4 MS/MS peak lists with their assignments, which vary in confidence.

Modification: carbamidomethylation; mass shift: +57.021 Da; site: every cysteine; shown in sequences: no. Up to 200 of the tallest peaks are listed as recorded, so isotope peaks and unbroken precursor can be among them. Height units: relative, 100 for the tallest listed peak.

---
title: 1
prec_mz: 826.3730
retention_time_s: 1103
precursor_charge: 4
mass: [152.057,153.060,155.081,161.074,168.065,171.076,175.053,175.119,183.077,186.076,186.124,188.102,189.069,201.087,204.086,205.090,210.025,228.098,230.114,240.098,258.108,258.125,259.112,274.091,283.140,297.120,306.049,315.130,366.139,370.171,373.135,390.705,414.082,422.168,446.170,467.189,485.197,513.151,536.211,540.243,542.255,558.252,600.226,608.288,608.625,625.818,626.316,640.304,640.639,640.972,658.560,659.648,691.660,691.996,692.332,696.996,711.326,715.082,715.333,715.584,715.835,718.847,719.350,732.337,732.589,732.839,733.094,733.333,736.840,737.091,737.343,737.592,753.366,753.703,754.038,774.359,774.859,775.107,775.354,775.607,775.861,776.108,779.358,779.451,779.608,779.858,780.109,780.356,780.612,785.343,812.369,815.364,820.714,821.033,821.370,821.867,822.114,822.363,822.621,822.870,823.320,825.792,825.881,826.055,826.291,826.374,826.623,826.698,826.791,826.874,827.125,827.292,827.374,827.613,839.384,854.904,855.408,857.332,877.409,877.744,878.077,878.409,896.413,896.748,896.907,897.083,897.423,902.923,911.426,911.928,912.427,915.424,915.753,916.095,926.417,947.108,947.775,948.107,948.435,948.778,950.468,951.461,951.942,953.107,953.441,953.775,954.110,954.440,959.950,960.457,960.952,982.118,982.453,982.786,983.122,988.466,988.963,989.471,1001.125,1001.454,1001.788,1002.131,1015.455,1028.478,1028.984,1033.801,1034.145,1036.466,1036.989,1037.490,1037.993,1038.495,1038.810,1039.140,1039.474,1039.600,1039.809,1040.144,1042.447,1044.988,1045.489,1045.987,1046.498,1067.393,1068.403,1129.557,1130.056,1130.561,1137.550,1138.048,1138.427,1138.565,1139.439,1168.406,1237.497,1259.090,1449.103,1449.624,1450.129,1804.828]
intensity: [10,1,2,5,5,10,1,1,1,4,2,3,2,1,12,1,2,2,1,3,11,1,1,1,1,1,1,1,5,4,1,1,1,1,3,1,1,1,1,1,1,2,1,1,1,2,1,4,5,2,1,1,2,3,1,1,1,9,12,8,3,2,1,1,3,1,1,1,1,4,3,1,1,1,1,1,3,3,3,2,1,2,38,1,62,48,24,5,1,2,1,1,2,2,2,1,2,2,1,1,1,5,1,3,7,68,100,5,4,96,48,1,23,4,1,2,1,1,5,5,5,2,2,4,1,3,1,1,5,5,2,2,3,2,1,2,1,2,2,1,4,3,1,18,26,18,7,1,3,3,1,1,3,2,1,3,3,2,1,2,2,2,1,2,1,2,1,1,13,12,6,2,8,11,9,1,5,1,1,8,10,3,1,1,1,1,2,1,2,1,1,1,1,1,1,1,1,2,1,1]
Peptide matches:
1. GMP[Oxidation]GSP[Oxidation]GGP[Oxidation]GSDGKPGPP[Oxidation]GSQGESGRP[Oxidation]GPP[Oxidation]GPSGPR	low, 55%
Neutral mass: 3301.463 Da
What each peak is: 175.119: y1+, 390.705: y8++, 950.468: y10+, 625.818: y13++, 718.847: y15++, 854.904: y18++, 911.426: y19++, 959.950: y20++, 640.304: y20+++, 988.466: y21++, 1036.989: y22++, 691.660: y22+++, 1129.557: y24++, 753.366: y24+++, 820.714: y26+++, 1259.090: y27++, 877.409: y28+++, 896.413: y29+++, 915.424: y30+++, 953.107: y31+++, 982.118: y32+++, 1001.125: y33+++, 1038.810: y34+++, 779.358: y34++++, 189.069: b2+, 446.170: b5+, 774.359: y16-NH3++, 1804.828: y19-NH3+, 1028.478: y22-NH3++, 161.074: a2+, 822.114: precursor-NH3++++, 826.374: precursor++++, 228.098: internal P[Oxidation]GG, 240.098: internal P[Oxidation]GS-H2O, 258.108: internal P[Oxidation]GS, 297.120: internal QGE-H2O, 315.130: internal QGE, 373.135: internal P[Oxidation]GSD, 485.197: internal P[Oxidation]GSP[Oxidation]GG, 540.243: internal PP[Oxidation]GSQG, 558.252: internal P[Oxidation]GSDGK, 259.112: internal P[Oxidation]GS isotope, 626.316: y13++ isotope, 640.639: y20+++ isotope, 640.972: y20+++ 2nd isotope, 691.996: y22+++ isotope, 692.332: y22+++ 2nd isotope, 719.350: y15++ isotope, 753.703: y24+++ isotope, 754.038: y24+++ 2nd isotope, 779.608: y34++++ isotope, 779.858: y34++++ 2nd isotope, 780.109: y34++++ 3rd isotope, 822.363: precursor-NH3++++ isotope, 826.623: precursor++++ isotope, 826.874: precursor++++ 2nd isotope, 827.125: precursor++++ 3rd isotope, 855.408: y18++ isotope, 877.744: y28+++ isotope, 878.077: y28+++ 2nd isotope, 878.409: y28+++ 3rd isotope, 896.748: y29+++ isotope, 897.083: y29+++ 2nd isotope, 897.423: y29+++ 3rd isotope, 911.928: y19++ isotope, 912.427: y19++ 2nd isotope, 915.753: y30+++ isotope, 916.095: y30+++ 2nd isotope, 953.441: y31+++ isotope, 953.775: y31+++ 2nd isotope, 954.110: y31+++ 3rd isotope, 960.457: y20++ isotope, 960.952: y20++ 2nd isotope, 982.453: y32+++ isotope, 982.786: y32+++ 2nd isotope, 983.122: y32+++ 3rd isotope, 988.963: y21++ isotope, 989.471: y21++ 2nd isotope, 1001.454: y33+++ isotope, 1001.788: y33+++ 2nd isotope, 1002.131: y33+++ 3rd isotope, 1028.984: y22-NH3++ isotope, 1037.490: y22++ isotope, 1037.993: y22++ 2nd isotope, 1038.495: y22++ 3rd isotope, 1039.140: y34+++ isotope, 1039.474: y34+++ 2nd isotope, 1039.809: y34+++ 3rd isotope, 1130.056: y24++ isotope, 1130.561: y24++ 2nd isotope

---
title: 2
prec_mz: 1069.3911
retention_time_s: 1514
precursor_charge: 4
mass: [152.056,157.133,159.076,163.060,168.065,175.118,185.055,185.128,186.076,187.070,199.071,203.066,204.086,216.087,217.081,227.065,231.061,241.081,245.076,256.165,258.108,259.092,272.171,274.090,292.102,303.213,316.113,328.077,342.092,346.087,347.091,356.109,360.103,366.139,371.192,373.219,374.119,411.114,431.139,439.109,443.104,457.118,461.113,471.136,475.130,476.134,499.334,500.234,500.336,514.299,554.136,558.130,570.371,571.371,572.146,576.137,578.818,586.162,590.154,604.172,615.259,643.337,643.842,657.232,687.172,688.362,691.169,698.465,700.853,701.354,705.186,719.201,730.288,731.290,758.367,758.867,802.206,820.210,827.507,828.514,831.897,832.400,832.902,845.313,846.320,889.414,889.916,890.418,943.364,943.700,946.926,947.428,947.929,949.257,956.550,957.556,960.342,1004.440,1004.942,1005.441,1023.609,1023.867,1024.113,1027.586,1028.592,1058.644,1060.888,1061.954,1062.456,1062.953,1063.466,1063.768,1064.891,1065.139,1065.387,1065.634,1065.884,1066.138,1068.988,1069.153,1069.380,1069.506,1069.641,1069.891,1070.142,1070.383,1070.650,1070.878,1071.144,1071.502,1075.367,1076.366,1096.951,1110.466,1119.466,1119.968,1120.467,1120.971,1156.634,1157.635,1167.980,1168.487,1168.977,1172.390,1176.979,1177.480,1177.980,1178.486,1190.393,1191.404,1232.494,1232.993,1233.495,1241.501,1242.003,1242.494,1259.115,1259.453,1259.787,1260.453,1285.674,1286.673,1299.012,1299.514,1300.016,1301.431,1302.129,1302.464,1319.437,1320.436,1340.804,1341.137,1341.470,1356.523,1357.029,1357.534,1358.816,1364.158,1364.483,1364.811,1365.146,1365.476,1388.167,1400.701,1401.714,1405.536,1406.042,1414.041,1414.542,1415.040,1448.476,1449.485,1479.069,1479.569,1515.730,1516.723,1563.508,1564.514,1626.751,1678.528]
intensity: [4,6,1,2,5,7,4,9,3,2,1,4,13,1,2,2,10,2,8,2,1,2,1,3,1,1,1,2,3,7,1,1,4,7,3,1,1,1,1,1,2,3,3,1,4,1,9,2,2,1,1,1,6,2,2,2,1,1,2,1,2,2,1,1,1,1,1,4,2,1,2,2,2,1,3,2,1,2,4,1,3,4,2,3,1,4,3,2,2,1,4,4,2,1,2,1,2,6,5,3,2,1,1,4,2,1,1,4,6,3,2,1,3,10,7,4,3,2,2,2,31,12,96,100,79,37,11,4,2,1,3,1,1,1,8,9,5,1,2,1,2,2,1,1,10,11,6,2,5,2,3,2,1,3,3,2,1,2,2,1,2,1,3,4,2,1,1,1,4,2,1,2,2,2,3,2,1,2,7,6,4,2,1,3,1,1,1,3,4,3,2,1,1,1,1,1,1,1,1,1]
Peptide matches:
1. LAADEDDDDDDEEDDDEDDDDDDFDDEEAEEKAPVK[Formyl]K	fairly high, 85%
PTMs: formylation on K36
Neutral mass: 4273.535 Da
What each peak is: 499.334: y4+, 570.371: y5+, 698.465: y6+, 827.507: y7+, 956.550: y8+, 1027.586: y9+, 514.299: y9++, 1156.634: y10+, 578.818: y10++, 1285.674: y11+, 643.337: y11++, 1400.701: y12+, 700.853: y12++, 1515.730: y13+, 758.367: y13++, 831.897: y14++, 889.414: y15++, 946.926: y16++, 1004.440: y17++, 1061.954: y18++, 1119.466: y19++, 1176.979: y20++, 1241.501: y21++, 1299.012: y22++, 1356.523: y23++, 1414.041: y24++, 1259.115: y32+++, 1302.129: y33+++, 1364.158: y35+++, 185.128: b2+, 256.165: b3+, 371.192: b4+, 500.234: b5+, 615.259: b6+, 730.288: b7+, 845.313: b8+, 960.342: b9+, 1075.367: b10+, 1190.393: b11+, 1319.437: b12+, 1448.476: b13+, 1563.508: b14+, 1678.528: b15+, 1110.466: y19-H2O++, 1167.980: y20-H2O++, 1232.494: y21-H2O++, 1405.536: y24-NH3++, 1172.390: b11-H2O+, 1301.431: b12-H2O+, 157.133: a2+, 1064.891: precursor-H2O++++, 1065.139: precursor-NH3++++, 159.076: internal AD-CO, 187.070: internal AD, 203.066: internal DD-CO, 217.081: internal DE-CO, 227.065: internal DE-H2O, 231.061: internal DD, 241.081: internal EE-H2O, 245.076: internal DE, 258.108: internal AAD, 259.092: internal EE, 316.113: internal ADE, 342.092: internal DED-H2O, 346.087: internal DDD, 356.109: internal DEE-H2O, 360.103: internal DED, 374.119: internal DEE, 431.139: internal ADED, 461.113: internal DDDD, 475.130: internal DEDD, 347.091: internal DDD isotope, 476.134: internal DEDD isotope, 500.336: y4+ isotope, 571.371: y5+ isotope, 643.842: y11++ isotope, 701.354: y12++ isotope, 731.290: b7+ isotope, 758.867: y13++ isotope, 828.514: y7+ isotope, 832.400: y14++ isotope, 832.902: y14++ 2nd isotope, 846.320: b8+ isotope, 889.916: y15++ isotope, 890.418: y15++ 2nd isotope, 947.428: y16++ isotope, 947.929: y16++ 2nd isotope, 957.556: y8+ isotope, 1004.942: y17++ isotope, 1005.441: y17++ 2nd isotope, 1028.592: y9+ isotope, 1062.456: y18++ isotope, 1062.953: y18++ 2nd isotope, 1065.387: precursor-NH3++++ isotope, 1065.634: precursor-NH3++++ 2nd isotope, 1065.884: precursor-NH3++++ 3rd isotope, 1076.366: b10+ isotope, 1119.968: y19++ isotope, 1120.467: y19++ 2nd isotope, 1120.971: y19++ 3rd isotope, 1157.635: y10+ isotope, 1168.487: y20-H2O++ isotope, 1177.480: y20++ isotope, 1177.980: y20++ 2nd isotope, 1178.486: y20++ 3rd isotope, 1191.404: b11+ isotope, 1232.993: y21-H2O++ isotope, 1233.495: y21-H2O++ 2nd isotope, 1242.003: y21++ isotope, 1242.494: y21++ 2nd isotope, 1259.453: y32+++ isotope, 1259.787: y32+++ 2nd isotope, 1286.673: y11+ isotope, 1299.514: y22++ isotope, 1300.016: y22++ 2nd isotope, 1302.464: y33+++ isotope, 1320.436: b12+ isotope, 1357.029: y23++ isotope, 1357.534: y23++ 2nd isotope, 1364.483: y35+++ isotope, 1364.811: y35+++ 2nd isotope, 1365.146: y35+++ 3rd isotope, 1401.714: y12+ isotope, 1406.042: y24-NH3++ isotope, 1414.542: y24++ isotope, 1415.040: y24++ 2nd isotope, 1449.485: b13+ isotope, 1516.723: y13+ isotope, 1564.514: b14+ isotope

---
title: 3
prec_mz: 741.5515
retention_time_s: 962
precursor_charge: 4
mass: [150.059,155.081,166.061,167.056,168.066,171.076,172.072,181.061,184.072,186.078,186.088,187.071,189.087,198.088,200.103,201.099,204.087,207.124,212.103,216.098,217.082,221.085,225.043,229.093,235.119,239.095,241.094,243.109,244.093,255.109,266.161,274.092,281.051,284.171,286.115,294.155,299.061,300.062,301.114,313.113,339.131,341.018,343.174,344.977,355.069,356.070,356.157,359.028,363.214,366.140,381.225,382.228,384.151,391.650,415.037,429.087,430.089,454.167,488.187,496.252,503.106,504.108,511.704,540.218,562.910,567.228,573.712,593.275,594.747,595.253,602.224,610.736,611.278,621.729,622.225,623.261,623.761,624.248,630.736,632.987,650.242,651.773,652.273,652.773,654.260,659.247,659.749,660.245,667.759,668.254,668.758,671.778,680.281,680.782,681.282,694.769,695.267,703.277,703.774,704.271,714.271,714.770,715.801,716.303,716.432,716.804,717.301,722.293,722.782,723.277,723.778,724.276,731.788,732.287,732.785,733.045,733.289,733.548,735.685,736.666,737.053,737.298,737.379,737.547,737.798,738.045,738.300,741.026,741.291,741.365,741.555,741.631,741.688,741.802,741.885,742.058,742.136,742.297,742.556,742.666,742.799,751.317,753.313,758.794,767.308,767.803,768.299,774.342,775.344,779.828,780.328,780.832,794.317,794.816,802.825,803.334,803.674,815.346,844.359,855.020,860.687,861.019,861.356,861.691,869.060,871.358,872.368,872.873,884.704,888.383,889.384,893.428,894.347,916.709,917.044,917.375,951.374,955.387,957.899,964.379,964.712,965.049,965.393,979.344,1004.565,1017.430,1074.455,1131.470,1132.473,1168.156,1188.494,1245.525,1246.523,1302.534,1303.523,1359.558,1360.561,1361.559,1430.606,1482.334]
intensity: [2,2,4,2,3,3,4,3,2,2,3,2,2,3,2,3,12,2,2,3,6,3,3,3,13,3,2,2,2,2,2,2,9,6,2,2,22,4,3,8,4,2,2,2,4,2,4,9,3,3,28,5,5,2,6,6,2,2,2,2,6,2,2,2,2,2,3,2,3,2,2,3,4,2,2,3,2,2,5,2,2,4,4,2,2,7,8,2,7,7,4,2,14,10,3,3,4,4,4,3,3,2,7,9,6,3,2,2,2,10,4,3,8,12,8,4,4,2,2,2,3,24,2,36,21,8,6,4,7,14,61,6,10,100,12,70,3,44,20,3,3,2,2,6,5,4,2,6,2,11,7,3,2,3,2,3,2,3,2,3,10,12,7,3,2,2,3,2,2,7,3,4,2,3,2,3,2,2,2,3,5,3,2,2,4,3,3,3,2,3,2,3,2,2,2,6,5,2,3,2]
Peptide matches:
1. T[Dehydrated]DNAGDQHGGGGGGGGGAGAAGGGGGGENYDDPHK	low, 55%
2. TD[Dehydrated]NAGDQHGGGGGGGGGAGAAGGGGGGENYDDPHK	very low, 30%
Neutral mass: 2962.177 Da
What each peak is, taking the likeliest candidate: 284.171: y2+, 381.225: y3+, 496.252: y4+, 611.278: y5+, 774.342: y6+, 888.383: y7+, 1017.430: y8+, 1074.455: y9+, 1131.470: y10+, 1188.494: y11+, 594.747: y11++, 623.261: y12++, 1302.534: y13+, 651.773: y13++, 1359.558: y14+, 680.281: y14++, 715.801: y15++, 751.317: y16++, 779.828: y17++, 815.346: y18++, 562.910: y19+++, 872.368: y20++, 957.899: y23++, 803.334: y29+++, 860.687: y31+++, 313.113: b3+, 384.151: b4+, 610.736: b15++, 667.759: b17++, 703.277: b18++, 731.788: b19++, 767.308: b20++, 802.825: b21++, 266.161: y2-H2O+, 363.214: y3-H2O+, 871.358: y7-NH3+, 181.061: b2-H2O+, 366.140: b4-H2O+, 573.712: b14-NH3++, 602.224: b15-NH3++, 630.736: b16-NH3++, 659.247: b17-NH3++, 694.769: b18-NH3++, 722.782: b19-H2O++, 723.277: b19-NH3++, 758.794: b20-NH3++, 794.317: b21-NH3++, 171.076: a2+, 356.157: a4+, 737.053: precursor-H2O++++, 737.298: precursor-NH3++++, 741.555: precursor++++, 172.072: internal GGG, 186.088: internal NA, 187.071: internal GE, 200.103: internal AGA, 207.124: internal PH-CO, 216.098: internal DQ-CO, 229.093: internal GGGG, 235.119: internal PH, 243.109: internal NAG, 244.093: internal DQ, 301.114: internal DNA, 382.228: y3+ isotope, 595.253: y11++ isotope, 623.761: y12++ isotope, 652.273: y13++ isotope, 652.773: y13++ 2nd isotope, 659.749: b17-NH3++ isotope, 660.245: b17-NH3++ 2nd isotope, 680.782: y14++ isotope, 681.282: y14++ 2nd isotope, 695.267: b18-NH3++ isotope, 703.774: b18++ isotope, 704.271: b18++ 2nd isotope, 716.303: y15++ isotope, 716.804: y15++ 2nd isotope, 717.301: y15++ 3rd isotope, 723.778: b19-NH3++ isotope, 724.276: b19-NH3++ 2nd isotope, 732.287: b19++ isotope, 732.785: b19++ 2nd isotope, 733.289: b19++ 3rd isotope, 737.547: precursor-NH3++++ isotope, 737.798: precursor-NH3++++ 2nd isotope, 738.045: precursor-NH3++++ 3rd isotope, 741.802: precursor++++ isotope, 742.058: precursor++++ 2nd isotope, 767.803: b20++ isotope, 768.299: b20++ 2nd isotope, 775.344: y6+ isotope, 780.328: y17++ isotope, 780.832: y17++ 2nd isotope, 794.816: b21-NH3++ isotope, 803.674: y29+++ isotope, 861.019: y31+++ isotope, 861.356: y31+++ 2nd isotope, 861.691: y31+++ 3rd isotope, 872.873: y20++ isotope, 889.384: y7+ isotope, 1132.473: y10+ isotope, 1360.561: y14+ isotope, 1361.559: y14+ 2nd isotope

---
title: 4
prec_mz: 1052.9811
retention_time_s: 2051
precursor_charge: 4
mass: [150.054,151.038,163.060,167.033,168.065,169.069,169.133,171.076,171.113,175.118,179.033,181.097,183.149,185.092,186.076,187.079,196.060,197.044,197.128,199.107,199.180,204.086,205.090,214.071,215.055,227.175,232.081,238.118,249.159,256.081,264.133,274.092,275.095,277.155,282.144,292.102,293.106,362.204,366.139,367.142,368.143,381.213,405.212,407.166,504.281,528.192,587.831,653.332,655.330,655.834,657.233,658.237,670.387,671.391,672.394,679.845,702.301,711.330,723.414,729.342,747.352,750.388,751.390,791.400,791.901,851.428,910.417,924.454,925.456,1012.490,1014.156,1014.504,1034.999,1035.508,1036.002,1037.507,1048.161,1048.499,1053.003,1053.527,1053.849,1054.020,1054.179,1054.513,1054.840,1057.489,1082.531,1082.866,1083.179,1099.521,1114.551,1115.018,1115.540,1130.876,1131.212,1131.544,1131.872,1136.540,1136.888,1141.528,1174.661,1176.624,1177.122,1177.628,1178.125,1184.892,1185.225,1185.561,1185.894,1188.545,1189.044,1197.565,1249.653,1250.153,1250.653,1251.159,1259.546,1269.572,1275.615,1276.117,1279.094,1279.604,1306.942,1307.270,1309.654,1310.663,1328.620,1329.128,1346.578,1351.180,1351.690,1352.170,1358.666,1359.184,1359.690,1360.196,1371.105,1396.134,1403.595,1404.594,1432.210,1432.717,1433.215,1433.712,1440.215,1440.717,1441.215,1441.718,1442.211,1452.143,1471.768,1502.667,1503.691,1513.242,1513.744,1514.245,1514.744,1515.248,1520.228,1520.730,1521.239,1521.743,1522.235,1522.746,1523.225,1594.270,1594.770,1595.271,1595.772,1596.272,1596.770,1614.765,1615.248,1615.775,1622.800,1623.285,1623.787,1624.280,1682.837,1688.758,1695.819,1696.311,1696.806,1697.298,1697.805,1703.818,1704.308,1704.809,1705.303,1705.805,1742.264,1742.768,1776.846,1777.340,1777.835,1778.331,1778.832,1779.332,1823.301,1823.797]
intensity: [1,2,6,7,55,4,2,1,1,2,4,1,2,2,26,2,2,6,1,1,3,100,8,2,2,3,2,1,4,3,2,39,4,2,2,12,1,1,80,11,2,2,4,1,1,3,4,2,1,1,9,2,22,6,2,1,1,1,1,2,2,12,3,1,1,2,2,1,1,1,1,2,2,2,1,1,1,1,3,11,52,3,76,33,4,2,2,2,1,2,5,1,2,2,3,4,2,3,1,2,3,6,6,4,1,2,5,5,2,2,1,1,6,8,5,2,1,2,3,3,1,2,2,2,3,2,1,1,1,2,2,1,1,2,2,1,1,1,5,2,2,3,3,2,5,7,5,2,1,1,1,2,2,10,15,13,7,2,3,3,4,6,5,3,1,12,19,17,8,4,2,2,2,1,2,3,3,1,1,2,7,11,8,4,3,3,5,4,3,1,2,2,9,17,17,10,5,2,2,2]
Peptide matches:
1. VPGGLAEHKY[Phospho]IQVVY[Phospho]LHN[Deamidated]NNISVVGSSDFCPPGHNTK	very low, 20%
2. VPGGLAEHKY[Phospho]IQVVY[Phospho]LHNN[Deamidated]NISVVGSSDFCPPGHNTK	very low, 20%
3. VPGGLAEHKY[Phospho]IQVVY[Phospho]LHNNNISVVGSSDFCPPGHNTK at M+1	very low, 15%
4. VPGGLAEHKY[Phospho]IQVVY[Phospho]LHNNN[Deamidated]ISVVGSSDFCPPGHNTK	very low, 15%
Neutral mass: 4207.895 Da
What each peak is, taking the likeliest candidate: 362.204: y3+, 653.332: y6+, 750.388: y7+, 910.417: y8+, 1057.489: y9+, 1259.546: y11+, 1346.578: y12+, 1403.595: y13+, 702.301: y13++, 1502.667: y14+, 1688.758: y16+, 1141.528: y21++, 197.128: b2+, 169.133: a2+, 751.390: y7+ isotope, 1404.594: y13+ isotope

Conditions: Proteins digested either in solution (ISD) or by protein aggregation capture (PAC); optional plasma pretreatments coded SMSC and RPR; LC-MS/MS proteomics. For digestion, trypsin was used. Fragmentation | HCD.